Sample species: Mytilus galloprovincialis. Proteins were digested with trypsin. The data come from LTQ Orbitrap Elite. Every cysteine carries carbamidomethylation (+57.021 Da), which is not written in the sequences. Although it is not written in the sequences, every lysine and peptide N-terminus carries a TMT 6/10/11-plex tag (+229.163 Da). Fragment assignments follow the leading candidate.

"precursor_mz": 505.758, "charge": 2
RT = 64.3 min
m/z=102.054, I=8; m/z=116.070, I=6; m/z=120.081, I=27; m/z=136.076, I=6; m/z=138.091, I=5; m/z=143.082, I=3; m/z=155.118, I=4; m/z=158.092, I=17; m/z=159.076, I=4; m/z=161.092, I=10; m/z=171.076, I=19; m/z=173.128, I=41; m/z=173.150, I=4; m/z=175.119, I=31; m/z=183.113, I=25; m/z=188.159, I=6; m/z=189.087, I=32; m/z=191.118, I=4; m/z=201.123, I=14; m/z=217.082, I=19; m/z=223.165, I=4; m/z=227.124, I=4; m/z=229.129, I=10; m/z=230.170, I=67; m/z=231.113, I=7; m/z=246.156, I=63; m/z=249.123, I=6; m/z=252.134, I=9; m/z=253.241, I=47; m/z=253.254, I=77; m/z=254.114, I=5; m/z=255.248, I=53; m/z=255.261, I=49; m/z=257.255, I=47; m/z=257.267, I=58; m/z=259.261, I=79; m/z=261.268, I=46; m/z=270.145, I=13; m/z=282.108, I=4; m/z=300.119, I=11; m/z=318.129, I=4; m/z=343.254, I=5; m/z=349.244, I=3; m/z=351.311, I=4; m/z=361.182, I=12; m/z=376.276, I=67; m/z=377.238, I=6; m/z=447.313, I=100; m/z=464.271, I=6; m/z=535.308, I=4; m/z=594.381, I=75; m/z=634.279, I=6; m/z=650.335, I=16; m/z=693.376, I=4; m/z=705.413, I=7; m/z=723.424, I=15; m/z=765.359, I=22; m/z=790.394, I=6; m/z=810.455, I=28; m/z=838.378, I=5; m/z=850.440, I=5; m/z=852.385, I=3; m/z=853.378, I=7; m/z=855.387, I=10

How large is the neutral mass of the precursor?
Evaluating 2 × (m/z − 1.00728) gives 1009.501 Da.

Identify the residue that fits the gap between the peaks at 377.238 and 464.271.
Gap 87.033: serine (S), residue mass 87.032.

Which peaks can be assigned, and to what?
175.12 → y1
246.16 → y2
361.18 → y3
634.28 → y6
377.24 → b1
464.27 → b2
535.31 → b3
650.34 → b4
765.36 → b5
158.09 → y1-NH3
229.13 → y2-NH3
349.24 → a1
120.08 → immonium F
230.17 → cleaved tag

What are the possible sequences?
FSADDAR
ID confidence: 99%

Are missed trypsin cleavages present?
No site was missed.